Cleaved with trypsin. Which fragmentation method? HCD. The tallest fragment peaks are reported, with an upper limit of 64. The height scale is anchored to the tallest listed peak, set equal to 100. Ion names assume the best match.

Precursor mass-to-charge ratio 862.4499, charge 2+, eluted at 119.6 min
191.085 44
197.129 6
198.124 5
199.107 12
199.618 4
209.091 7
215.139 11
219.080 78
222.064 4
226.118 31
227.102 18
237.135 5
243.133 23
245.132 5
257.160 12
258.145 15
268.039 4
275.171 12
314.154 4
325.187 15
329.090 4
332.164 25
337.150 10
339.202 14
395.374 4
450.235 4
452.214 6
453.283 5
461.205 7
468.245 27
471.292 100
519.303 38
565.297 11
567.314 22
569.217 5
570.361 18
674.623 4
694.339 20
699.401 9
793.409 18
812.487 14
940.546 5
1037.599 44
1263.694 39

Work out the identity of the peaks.
275.171 [y2 +QK] | 471.292 [y4 +PV] | 570.361 [y5 +V] | 699.401 [y6 +E] | 812.487 [y7 +L] | 940.546 [y8 +Q] | 1037.599 [y9 +P] | 519.303 [y9++] | 1263.694 [y11 +PE] | 219.080 [b2 +SM] | 332.164 [b3 +L] | 461.205 [b4 +E] | 257.160 [y2-H2O] | 258.145 [y2-NH3] | 453.283 [y4-H2O] | 314.154 [b3-H2O] | 191.085 [a2] | 197.129 [internal VP] | 198.124 [internal PQ-CO] | 199.107 [internal EP-CO] | 209.091 [internal EP-H2O] | 215.139 [internal LE-CO] | 226.118 [internal PQ] | 227.102 [internal EP] | 243.133 [internal LE] | 245.132 [internal ML] | 325.187 [internal PVQ] | 339.202 [internal PQL] | 452.214 [internal PEPQ] | 468.245 [internal EPQL] | 565.297 [internal PEPQL] | 567.314 [internal PQLEV] | 694.339 [internal PEPQLE]

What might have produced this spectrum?
- SMLEPEPQLEVPVQK [0.99]

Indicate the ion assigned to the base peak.
m/z 471.292 is due to y4, that is, the last 4 residues (PVQK), charge 1+.

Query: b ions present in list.
b2, b3 and b4.

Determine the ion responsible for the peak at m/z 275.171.
m/z 275.171 corresponds to y2, i.e. the last 2 residues (QK), charge 1+.